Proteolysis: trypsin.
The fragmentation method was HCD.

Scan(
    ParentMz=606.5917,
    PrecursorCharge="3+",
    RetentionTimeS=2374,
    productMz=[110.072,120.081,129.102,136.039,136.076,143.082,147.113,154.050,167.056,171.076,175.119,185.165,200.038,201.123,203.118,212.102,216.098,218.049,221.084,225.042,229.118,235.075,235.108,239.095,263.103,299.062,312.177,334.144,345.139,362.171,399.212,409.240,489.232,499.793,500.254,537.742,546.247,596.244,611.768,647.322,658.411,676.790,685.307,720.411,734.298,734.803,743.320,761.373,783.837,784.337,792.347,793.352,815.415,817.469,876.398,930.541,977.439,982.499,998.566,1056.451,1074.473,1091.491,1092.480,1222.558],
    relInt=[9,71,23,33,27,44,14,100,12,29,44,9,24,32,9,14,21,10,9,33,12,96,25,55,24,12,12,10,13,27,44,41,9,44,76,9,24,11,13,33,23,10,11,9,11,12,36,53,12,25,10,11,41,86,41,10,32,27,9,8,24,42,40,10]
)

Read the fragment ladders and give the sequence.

The precursor at m/z 606.5917, charge 3+, has a neutral mass of 1816.753 Da.

y series, reading in from the C-terminus, initial value water plus a proton (19.018):
y1 175.119: +156.101 = R
y2 312.177: +137.058 = H
y3 399.212: +87.035 = S
y4 500.254: +101.042 = T
y5 647.322: +147.068 = F
y6 761.373: +114.051 = N
y7 876.398: +115.025 = D
y8 977.439: +101.041 = T
y9 1091.491: +114.052 = N
From the last y ion to the intact peptide (MH+): 726.27 = an unassigned stretch

b ions: N-terminus first, starting mass one proton (1.007):
b2 235.075: +234.068 = a mass that would fit M(+15.99) + S
b3 334.144: +99.069 = V
b5 596.244: +262.100 = a mass that would fit D + F, or M + M

b 596.244 plus y 1091.491 differs from the neutral mass plus two protons by 131.03 = M

What the steps support is <gap 234.068>V<gap 262.100>MNTDNFTSHR; they leave the rest open.

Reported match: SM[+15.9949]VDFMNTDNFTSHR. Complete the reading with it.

234.068 = SM[+15.9949] (calculated 234.067)
262.100 = DF (calculated 262.095)
Peptide mass: 1816.751 Da (calculated).

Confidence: 99%
Labelled peaks: 175.119 y1 | 312.177 y2 | 399.212 y3 | 500.254 y4 | 647.322 y5 | 761.373 y6 | 876.398 y7 | 977.439 y8 | 489.232 y8++ | 1091.491 y9 | 546.247 y9++ | 611.768 y10++ | 685.307 y11++ | 792.347 y13++ | 235.075 b2 | 334.144 b3 | 596.244 b5 | 1074.473 y9-NH3 | 537.742 y9-NH3++ | 676.790 y11-NH3++ | 734.298 y12-NH3++ | 783.837 y13-NH3++ | 171.076 b2-CH4SO | 216.098 int. NT | 235.108 int. DF-CO | 263.103 int. DF | 362.171 int. VDF | 110.072 immonium H | 120.081 immonium F | 734.803 y12-NH3++ isotope